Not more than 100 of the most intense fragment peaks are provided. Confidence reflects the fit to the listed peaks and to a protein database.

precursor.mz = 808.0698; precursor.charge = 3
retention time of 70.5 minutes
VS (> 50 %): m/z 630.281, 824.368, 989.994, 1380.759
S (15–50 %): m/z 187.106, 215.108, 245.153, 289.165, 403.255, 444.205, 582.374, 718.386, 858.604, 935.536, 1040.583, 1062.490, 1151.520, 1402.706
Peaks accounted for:
y3 +GGR	289.165
y6 +EPD	630.281
y8 +GH	824.368
y18++	989.994
b4	444.205
a2	187.106
Ranking:
1) DVQTPFLVELEVLDGHEPDGGR, 0.60
Neutral mass: 2421.188 Da

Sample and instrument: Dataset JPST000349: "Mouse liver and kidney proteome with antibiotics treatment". The sample is from Mus musculus. Digestion was done with trypsin. For these measurements the instrument was TripleTOF 5600.